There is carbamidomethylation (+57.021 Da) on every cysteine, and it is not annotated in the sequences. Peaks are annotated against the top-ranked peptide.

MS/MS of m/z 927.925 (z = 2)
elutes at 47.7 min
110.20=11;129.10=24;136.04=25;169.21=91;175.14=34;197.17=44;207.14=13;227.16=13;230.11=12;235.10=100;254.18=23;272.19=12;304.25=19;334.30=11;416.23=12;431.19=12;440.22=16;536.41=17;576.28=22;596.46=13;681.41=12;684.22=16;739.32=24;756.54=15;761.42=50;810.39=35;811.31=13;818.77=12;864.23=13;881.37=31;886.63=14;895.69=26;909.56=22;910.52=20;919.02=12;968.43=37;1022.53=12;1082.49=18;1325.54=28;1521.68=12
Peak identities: y(1) +R = 175.14, y(2) +P = 272.19, y(4) +GS = 416.23, y(5) +C = 576.28, y(6) +Y = 739.32, y(7) +A = 810.39, y(8) +A = 881.37, y(9) +S = 968.43, y(10) +N = 1082.49, y(13) +GGE = 1325.54, y(15) +PV = 1521.68, y(15)++ = 761.42, b(2) +YA = 235.10, b(3) +V = 334.30, b(4) +P = 431.19, y(2)-H2O = 254.18, a(2) = 207.14, precursor-H2O++ = 919.02, y(7) isotope = 811.31
Interpretation: YAVPVGGENSAAYCGSPR, almost certain
Modifications: only the fixed ones; Formula: C79H119N23O27S; Intensity explained: 53%; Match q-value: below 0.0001; Order taken from the database: Y1-A2, G6-E8, G15-S16

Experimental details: The sample derives from Salmonella phage SPN3US. Conditions of this sample: material: cells; medium: M9CA medium with glucose. Proteolysis was carried out with trypsin. MS instrument: Orbitrap Fusion Lumos. Low-resolution MS/MS; allow 0.5 m/z on fragment masses.